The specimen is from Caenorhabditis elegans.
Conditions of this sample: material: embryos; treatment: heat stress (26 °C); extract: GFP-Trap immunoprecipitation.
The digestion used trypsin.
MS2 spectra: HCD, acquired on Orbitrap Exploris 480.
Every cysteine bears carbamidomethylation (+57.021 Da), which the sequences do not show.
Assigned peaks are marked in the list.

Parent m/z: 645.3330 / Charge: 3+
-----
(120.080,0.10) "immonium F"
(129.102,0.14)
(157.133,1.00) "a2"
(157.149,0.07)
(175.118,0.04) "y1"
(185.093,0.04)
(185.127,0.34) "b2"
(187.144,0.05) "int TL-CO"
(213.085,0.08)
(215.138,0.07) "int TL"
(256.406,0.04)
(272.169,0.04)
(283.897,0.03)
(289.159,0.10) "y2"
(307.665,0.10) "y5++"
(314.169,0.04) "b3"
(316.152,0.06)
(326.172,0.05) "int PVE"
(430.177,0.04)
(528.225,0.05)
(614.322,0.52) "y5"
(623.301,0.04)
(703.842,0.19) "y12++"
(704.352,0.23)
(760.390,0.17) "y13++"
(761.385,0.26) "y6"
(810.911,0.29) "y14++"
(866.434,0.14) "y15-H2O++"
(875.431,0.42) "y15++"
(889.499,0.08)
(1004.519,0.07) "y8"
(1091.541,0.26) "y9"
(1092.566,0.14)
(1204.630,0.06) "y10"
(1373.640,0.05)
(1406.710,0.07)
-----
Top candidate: ALETLDSISDKFPVENR
Reliability: confident, 99%
Not ruled out: nothing close
Modified residues: none; Calculated mass: 1932.9793 Da; Precursor error: -1.1 ppm; Bonds covered: 11 of 16; Source protein: T-complex protein 1 subunit epsilon (cct-5, P47209); Location: 145-161; Taxon: Caenorhabditis elegans; Measured neutral mass: 1932.977 Da; Residues the ladder does not order: A1-L2, D6-S7, D10-K11, P13-E15